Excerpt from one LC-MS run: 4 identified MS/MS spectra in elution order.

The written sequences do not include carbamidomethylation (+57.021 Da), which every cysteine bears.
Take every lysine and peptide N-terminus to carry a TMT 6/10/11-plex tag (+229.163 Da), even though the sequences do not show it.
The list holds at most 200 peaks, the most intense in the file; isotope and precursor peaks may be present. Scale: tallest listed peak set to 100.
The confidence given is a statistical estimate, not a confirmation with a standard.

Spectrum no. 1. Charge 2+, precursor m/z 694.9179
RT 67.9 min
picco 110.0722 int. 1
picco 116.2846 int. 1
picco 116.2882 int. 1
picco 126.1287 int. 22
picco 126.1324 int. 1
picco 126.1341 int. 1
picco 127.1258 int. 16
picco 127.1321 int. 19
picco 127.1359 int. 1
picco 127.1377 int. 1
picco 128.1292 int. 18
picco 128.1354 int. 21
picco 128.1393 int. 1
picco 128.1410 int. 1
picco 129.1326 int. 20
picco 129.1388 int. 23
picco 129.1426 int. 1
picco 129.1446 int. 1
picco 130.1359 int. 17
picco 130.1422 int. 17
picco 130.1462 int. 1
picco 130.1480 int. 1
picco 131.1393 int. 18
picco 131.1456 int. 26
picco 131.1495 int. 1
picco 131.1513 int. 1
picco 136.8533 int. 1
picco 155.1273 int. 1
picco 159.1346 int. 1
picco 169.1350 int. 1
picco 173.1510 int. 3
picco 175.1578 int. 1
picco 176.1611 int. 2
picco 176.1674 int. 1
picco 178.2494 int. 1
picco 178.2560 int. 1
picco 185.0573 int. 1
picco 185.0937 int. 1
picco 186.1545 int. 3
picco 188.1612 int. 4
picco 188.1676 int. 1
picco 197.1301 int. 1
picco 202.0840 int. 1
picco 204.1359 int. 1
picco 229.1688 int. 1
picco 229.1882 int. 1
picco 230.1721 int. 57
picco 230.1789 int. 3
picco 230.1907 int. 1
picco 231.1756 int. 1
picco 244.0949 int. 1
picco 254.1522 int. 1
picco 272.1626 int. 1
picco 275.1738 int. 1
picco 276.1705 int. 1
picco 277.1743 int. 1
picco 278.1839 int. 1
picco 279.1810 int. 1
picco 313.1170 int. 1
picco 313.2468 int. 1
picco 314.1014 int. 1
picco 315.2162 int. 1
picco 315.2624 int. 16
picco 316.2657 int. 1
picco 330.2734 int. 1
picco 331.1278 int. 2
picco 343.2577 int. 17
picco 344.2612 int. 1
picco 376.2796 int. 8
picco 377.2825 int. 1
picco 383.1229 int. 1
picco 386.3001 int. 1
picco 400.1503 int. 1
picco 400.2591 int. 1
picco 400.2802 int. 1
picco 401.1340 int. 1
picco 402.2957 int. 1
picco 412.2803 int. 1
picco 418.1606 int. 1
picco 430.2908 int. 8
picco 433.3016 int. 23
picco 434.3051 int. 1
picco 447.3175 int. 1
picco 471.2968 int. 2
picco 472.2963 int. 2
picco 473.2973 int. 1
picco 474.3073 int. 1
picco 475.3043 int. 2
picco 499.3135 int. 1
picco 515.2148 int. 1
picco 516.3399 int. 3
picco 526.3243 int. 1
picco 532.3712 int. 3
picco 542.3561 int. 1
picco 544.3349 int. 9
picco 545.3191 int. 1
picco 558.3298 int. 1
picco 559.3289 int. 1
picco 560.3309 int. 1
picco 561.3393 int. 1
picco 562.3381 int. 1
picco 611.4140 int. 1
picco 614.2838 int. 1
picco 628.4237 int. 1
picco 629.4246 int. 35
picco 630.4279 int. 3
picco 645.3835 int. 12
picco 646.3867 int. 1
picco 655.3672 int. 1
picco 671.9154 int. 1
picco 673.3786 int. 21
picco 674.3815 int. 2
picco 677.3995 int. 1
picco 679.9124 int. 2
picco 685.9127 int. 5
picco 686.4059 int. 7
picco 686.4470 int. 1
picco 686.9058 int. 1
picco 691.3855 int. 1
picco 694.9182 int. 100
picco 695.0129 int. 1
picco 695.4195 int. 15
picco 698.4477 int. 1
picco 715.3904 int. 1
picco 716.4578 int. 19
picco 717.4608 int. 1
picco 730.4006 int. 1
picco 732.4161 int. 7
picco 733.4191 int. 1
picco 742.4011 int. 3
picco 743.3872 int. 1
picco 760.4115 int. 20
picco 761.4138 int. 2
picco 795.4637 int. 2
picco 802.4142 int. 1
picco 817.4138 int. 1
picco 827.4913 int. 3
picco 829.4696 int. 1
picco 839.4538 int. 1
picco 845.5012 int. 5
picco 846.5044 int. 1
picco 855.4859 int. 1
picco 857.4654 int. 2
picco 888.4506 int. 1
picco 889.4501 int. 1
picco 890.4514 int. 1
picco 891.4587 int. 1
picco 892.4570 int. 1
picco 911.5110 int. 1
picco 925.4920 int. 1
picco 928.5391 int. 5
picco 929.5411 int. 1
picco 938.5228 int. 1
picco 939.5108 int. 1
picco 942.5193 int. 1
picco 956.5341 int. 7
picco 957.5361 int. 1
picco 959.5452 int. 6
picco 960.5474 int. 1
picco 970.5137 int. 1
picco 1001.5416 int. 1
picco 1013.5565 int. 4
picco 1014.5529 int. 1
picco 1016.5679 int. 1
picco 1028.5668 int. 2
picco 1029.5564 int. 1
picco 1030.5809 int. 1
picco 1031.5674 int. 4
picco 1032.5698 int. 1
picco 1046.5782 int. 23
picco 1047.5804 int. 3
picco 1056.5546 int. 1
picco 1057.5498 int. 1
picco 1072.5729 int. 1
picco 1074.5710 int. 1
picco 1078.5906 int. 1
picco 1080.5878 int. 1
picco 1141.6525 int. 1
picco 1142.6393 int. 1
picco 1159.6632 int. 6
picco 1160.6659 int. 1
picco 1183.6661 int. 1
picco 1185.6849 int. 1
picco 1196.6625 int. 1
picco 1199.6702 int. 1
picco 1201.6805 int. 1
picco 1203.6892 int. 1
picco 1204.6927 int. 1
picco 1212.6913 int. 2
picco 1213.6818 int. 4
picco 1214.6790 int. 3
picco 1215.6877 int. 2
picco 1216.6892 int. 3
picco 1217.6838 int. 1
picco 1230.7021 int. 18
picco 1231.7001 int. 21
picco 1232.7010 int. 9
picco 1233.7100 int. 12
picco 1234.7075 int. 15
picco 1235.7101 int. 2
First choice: ISNESPVGK
Assignment confidence: 99%
Not ruled out: none
Ion assignments: 126.1287 [reporter], 126.1324 [reporter], 126.1341 [reporter], 127.1258 [reporter], 127.1321 [reporter], 127.1359 [reporter], 127.1377 [reporter], 128.1292 [reporter], 128.1354 [reporter], 128.1393 [reporter], 128.1410 [reporter], 129.1326 [reporter], 129.1388 [reporter], 129.1426 [reporter], 129.1446 [reporter], 130.1359 [reporter], 130.1422 [reporter], 130.1462 [reporter], 130.1480 [reporter], 131.1393 [reporter], 131.1456 [reporter], 131.1495 [reporter], 131.1513 [reporter], 169.1350 [int PV-CO], 185.0937 [int SP], 197.1301 [int PV], 202.0840 [int SN], 230.1721 [whole tag], 231.1756 [whole tag isotope], 244.0949 [int NE], 254.1522 [int PVG], 313.1170 [int SNE-H2O], 315.2162 [y4 2+], 315.2624 [a1], 316.2657 [a1 isotope], 331.1278 [int SNE], 343.2577 [b1], 344.2612 [b1 isotope], 376.2796 [y1], 377.2825 [y1 isotope], 402.2957 [a2], 412.2803 [b2-H2O], 418.1606 [int SNES], 430.2908 [b2], 433.3016 [y2], 434.3051 [y2 isotope], 516.3399 [a3], 526.3243 [b3-H2O], 532.3712 [y3], 544.3349 [b3], 611.4140 [y4-H2O], 629.4246 [y4], 630.4279 [y4 isotope], 645.3835 [a4], 646.3867 [a4 isotope], 655.3672 [b4-H2O], 673.3786 [b4], 674.3815 [b4 isotope], 685.9127 [parent-H2O 2+], 686.4059 [parent-NH3 2+], 686.9058 [parent-NH3 2+ isotope], 694.9182 [parent 2+], 695.4195 [parent 2+ isotope], 698.4477 [y5-H2O], 716.4578 [y5], 717.4608 [y5 isotope], 732.4161 [a5], 733.4191 [a5 isotope], 742.4011 [b5-H2O], 743.3872 [b5-NH3], 760.4115 [b5], 761.4138 [b5 isotope], 827.4913 [y6-H2O], 829.4696 [a6], 839.4538 [b6-H2O], 845.5012 [y6], 846.5044 [y6 isotope], 857.4654 [b6], 928.5391 [a7], 929.5411 [a7 isotope], 938.5228 [b7-H2O], 939.5108 [b7-NH3], 942.5193 [y7-NH3], 956.5341 [b7], 957.5361 [b7 isotope], 959.5452 [y7], 960.5474 [y7 isotope], 1013.5565 [b8], 1014.5529 [b8 isotope], 1028.5668 [y8-H2O], 1029.5564 [y8-NH3], 1046.5782 [y8], 1047.5804 [y8 isotope]

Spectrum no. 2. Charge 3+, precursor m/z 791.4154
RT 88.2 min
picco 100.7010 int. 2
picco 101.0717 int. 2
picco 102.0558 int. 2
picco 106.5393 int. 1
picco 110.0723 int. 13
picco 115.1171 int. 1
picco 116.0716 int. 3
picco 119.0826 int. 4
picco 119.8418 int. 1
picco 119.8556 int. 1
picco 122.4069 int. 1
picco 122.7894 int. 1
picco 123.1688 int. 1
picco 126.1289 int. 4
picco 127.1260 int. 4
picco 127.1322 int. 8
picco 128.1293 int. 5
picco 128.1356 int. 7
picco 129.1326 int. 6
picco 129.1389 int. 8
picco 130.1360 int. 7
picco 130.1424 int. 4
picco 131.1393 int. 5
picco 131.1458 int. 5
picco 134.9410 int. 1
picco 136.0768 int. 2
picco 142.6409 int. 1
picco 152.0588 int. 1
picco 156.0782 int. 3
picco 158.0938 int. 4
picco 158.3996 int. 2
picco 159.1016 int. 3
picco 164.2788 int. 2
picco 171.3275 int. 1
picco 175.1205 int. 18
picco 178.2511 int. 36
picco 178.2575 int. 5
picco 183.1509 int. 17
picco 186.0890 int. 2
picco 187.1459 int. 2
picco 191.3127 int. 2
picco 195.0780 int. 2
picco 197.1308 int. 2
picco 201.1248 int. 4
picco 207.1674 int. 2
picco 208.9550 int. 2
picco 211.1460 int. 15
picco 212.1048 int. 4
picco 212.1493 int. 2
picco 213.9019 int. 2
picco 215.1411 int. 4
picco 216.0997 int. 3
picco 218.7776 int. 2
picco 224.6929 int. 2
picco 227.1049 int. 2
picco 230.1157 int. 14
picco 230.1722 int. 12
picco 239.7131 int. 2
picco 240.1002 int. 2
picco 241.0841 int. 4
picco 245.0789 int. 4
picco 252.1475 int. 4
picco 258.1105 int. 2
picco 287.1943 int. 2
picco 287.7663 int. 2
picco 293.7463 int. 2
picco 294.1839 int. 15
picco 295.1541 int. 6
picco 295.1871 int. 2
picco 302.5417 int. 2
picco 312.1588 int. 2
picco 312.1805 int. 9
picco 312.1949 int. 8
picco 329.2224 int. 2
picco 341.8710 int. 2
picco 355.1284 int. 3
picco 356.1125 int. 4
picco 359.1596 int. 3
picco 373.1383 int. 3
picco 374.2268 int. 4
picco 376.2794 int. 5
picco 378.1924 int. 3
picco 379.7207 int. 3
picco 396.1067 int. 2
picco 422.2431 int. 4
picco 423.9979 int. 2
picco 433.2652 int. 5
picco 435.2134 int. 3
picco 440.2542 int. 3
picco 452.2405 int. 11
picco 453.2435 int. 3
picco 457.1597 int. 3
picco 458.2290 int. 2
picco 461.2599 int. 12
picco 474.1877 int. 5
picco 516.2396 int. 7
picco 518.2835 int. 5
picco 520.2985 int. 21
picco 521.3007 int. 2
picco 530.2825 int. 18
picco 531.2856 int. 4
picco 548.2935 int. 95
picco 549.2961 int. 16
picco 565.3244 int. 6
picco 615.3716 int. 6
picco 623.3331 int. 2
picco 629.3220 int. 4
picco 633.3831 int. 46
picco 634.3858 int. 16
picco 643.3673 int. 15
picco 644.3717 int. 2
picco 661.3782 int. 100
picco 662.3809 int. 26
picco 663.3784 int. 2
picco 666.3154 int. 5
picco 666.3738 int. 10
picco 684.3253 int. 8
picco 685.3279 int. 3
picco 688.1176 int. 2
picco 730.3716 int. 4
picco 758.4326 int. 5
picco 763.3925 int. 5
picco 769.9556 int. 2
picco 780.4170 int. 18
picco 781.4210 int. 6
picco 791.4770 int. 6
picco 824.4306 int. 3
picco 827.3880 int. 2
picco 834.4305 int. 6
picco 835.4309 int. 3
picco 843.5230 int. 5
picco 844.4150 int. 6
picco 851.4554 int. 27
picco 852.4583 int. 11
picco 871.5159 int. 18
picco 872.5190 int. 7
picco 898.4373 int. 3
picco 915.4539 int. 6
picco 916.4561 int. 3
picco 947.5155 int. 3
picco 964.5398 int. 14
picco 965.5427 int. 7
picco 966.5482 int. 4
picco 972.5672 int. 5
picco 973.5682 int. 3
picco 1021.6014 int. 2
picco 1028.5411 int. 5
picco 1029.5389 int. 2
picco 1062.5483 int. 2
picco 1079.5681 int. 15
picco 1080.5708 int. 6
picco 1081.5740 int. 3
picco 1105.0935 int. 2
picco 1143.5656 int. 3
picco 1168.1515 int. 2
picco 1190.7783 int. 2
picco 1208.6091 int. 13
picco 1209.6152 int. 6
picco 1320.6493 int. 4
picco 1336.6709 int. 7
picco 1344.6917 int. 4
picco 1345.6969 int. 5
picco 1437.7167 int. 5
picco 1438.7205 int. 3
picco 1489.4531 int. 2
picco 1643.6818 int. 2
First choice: GSSSIPLTQEDIANTLGM[Oxidation]HR
Assignment confidence: 99%
Not ruled out: none
Ion assignments: 101.0717 [immonium Q], 102.0558 [immonium E], 110.0723 [immonium H], 126.1289 [reporter], 127.1260 [reporter], 127.1322 [reporter], 128.1293 [reporter], 128.1356 [reporter], 129.1326 [reporter], 129.1389 [reporter], 130.1360 [reporter], 130.1424 [reporter], 131.1393 [reporter], 131.1458 [reporter], 158.0938 [y1-NH3], 175.1205 [y1], 183.1509 [int IP-CO], 186.0890 [int AN], 187.1459 [int LT-CO], 197.1308 [int LT-H2O], 201.1248 [int SI], 211.1460 [int IP], 212.1493 [int IP isotope], 215.1411 [int LT], 216.0997 [int NT], 230.1157 [y3 2+], 230.1722 [whole tag], 240.1002 [int QE-H2O], 245.0789 [int ED], 258.1105 [int QE], 287.1943 [b1], 294.1839 [int PLT-H2O], 295.1541 [y2-NH3], 295.1871 [int PLT-H2O isotope], 312.1805 [y2], 312.1949 [int PLT], 355.1284 [int QED-H2O], 359.1596 [int TQE], 373.1383 [int QED], 374.2268 [b2], 433.2652 [a3], 440.2542 [int PLTQ], 452.2405 [y4-CH4SO], 453.2435 [y4-CH4SO isotope], 458.2290 [y8 2+], 461.2599 [b3], 474.1877 [int TQED], 516.2396 [y4], 520.2985 [a4], 521.3007 [a4 isotope], 530.2825 [b4-H2O], 531.2856 [b4-H2O isotope], 548.2935 [b4], 549.2961 [b4 isotope], 565.3244 [y5-CH4SO], 629.3220 [y5], 633.3831 [a5], 634.3858 [a5 isotope], 643.3673 [b5-H2O], 644.3717 [b5-H2O isotope], 661.3782 [b5], 662.3809 [b5 isotope], 663.3784 [b5 2nd isotope], 666.3738 [y6-CH4SO], 684.3253 [int PLTQED], 685.3279 [int PLTQED isotope], 730.3716 [y6], 758.4326 [b6], 780.4170 [y7-CH4SO], 781.4210 [y7-CH4SO isotope], 827.3880 [y7-NH3], 843.5230 [a7], 844.4150 [y7], 851.4554 [y8-CH4SO], 852.4583 [y8-CH4SO isotope], 871.5159 [b7], 872.5190 [b7 isotope], 898.4373 [y8-NH3], 915.4539 [y8], 916.4561 [y8 isotope], 964.5398 [y9-CH4SO], 965.5427 [y9-CH4SO isotope], 966.5482 [y9-CH4SO 2nd isotope], 972.5672 [b8], 973.5682 [b8 isotope], 1028.5411 [y9], 1029.5389 [y9 isotope], 1079.5681 [y10-CH4SO], 1080.5708 [y10-CH4SO isotope], 1081.5740 [y10-CH4SO 2nd isotope], 1143.5656 [y10], 1208.6091 [y11-CH4SO], 1209.6152 [y11-CH4SO isotope], 1336.6709 [y12-CH4SO], 1344.6917 [b11], 1345.6969 [b11 isotope], 1437.7167 [y13-CH4SO], 1438.7205 [y13-CH4SO isotope]

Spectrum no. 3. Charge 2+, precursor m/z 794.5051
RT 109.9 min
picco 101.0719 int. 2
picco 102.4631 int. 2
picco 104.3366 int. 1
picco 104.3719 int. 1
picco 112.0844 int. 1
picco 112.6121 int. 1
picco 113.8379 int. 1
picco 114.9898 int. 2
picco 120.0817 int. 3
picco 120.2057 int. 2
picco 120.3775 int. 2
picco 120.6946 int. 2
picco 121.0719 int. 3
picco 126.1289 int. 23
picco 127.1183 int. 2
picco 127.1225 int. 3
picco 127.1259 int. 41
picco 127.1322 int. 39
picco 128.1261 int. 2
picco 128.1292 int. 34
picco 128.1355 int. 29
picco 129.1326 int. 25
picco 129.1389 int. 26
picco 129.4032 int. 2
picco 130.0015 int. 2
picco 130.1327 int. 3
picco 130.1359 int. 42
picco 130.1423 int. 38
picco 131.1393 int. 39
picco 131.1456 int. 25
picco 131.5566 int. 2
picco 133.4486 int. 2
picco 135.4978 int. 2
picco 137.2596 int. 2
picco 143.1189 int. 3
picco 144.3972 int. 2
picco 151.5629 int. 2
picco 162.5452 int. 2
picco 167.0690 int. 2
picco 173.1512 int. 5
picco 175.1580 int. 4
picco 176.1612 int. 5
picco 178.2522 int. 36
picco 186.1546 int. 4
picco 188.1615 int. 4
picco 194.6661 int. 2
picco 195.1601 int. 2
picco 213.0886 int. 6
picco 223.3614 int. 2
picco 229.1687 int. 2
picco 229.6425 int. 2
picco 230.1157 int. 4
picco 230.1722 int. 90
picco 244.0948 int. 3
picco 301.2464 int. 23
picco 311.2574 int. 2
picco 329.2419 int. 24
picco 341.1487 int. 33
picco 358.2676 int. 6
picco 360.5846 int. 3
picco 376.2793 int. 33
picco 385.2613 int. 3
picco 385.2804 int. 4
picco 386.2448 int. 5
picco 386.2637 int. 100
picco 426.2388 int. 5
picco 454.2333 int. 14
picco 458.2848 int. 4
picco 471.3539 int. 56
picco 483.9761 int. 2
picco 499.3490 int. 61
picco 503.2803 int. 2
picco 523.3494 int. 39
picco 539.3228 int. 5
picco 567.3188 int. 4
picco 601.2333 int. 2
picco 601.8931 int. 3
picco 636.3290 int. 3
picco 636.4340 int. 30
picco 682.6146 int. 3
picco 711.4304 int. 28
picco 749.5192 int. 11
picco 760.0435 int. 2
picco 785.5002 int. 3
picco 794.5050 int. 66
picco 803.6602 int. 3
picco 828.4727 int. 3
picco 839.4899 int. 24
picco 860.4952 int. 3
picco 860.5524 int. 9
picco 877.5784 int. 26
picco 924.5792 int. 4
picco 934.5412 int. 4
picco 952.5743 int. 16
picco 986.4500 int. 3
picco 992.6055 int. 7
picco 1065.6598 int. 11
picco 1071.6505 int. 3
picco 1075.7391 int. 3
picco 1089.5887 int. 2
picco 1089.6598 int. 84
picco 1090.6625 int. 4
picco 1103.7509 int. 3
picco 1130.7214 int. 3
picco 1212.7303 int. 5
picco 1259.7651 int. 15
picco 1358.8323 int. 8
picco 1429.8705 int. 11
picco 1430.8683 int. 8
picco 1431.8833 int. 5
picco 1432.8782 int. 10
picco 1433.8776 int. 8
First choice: VGIPDQILFK
Assignment confidence: 99%
Not ruled out: none
Ion assignments: 101.0719 [immonium Q], 120.0817 [immonium F], 126.1289 [reporter], 127.1183 [reporter], 127.1225 [reporter], 127.1259 [reporter], 127.1322 [reporter], 128.1261 [reporter], 128.1292 [reporter], 128.1355 [reporter], 129.1326 [reporter], 129.1389 [reporter], 130.1327 [reporter], 130.1359 [reporter], 130.1423 [reporter], 131.1393 [reporter], 131.1456 [reporter], 213.0886 [int PD], 230.1722 [whole tag], 244.0948 [int DQ], 301.2464 [a1], 329.2419 [b1], 341.1487 [int PDQ], 358.2676 [a2], 376.2793 [y1], 386.2637 [b2], 454.2333 [int IPDQ], 471.3539 [a3], 499.3490 [b3], 523.3494 [y2], 567.3188 [int PDQIL], 636.4340 [y3], 711.4304 [b5], 749.5192 [y4], 785.5002 [parent-H2O 2+], 794.5050 [parent 2+], 839.4899 [b6], 860.5524 [y5-NH3], 877.5784 [y5], 924.5792 [a7], 952.5743 [b7], 992.6055 [y6], 1065.6598 [b8], 1071.6505 [y7-H2O], 1089.6598 [y7], 1090.6625 [y7 isotope], 1212.7303 [b9], 1259.7651 [y9]

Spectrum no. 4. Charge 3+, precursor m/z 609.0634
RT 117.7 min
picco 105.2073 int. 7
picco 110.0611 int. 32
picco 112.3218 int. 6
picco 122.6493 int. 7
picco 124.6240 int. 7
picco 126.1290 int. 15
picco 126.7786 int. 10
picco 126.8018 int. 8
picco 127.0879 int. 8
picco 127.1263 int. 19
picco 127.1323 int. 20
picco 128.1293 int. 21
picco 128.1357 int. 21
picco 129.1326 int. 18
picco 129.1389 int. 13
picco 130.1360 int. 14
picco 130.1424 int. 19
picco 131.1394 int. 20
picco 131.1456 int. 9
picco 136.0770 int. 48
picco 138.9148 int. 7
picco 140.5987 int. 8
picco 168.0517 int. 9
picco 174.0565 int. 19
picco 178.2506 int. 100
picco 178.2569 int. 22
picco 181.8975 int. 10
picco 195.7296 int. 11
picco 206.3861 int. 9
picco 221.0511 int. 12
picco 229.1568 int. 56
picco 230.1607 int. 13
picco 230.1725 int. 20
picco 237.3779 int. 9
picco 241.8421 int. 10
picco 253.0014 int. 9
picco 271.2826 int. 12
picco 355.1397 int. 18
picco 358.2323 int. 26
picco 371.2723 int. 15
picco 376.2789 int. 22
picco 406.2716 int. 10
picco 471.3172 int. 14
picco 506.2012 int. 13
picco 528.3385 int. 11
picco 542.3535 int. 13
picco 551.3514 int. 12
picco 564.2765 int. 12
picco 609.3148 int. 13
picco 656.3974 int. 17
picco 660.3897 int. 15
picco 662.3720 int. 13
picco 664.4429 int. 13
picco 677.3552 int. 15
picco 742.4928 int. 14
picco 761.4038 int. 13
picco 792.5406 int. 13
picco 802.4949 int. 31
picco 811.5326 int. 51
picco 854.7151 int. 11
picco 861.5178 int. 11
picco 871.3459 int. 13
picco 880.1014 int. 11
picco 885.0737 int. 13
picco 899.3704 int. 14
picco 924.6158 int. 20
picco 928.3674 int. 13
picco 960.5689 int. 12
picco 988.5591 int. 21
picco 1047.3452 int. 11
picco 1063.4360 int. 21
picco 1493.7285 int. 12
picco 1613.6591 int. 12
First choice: GIQLIGLVPSELK
Assignment confidence: 90%
Not ruled out: none
Ion assignments: 126.1290 [reporter], 127.1263 [reporter], 127.1323 [reporter], 128.1293 [reporter], 128.1357 [reporter], 129.1326 [reporter], 129.1389 [reporter], 130.1360 [reporter], 130.1424 [reporter], 131.1394 [reporter], 131.1456 [reporter], 230.1725 [whole tag], 376.2789 [y1], 528.3385 [b3], 802.4949 [y5], 811.5326 [b6], 924.6158 [b7]

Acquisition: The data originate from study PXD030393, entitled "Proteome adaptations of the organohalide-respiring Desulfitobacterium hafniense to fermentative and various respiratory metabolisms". Taxonomy: Desulfitobacterium hafniense DCB-2. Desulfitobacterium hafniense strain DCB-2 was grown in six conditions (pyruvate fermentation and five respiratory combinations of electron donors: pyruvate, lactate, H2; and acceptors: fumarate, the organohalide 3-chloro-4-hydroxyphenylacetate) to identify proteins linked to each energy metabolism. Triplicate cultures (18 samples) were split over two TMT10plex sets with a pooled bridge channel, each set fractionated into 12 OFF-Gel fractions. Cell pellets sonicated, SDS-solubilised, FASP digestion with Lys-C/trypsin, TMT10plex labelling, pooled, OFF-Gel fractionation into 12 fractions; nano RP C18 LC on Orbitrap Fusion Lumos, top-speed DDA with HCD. Recorded for this sample: strain: DCB-2; material: cells; extract: OFF-Gel peptide fraction; fraction: 05. The peptides result from digestion with trypsin. Tandem mass spectra were obtained on Orbitrap Fusion Lumos by means of HCD fragmentation.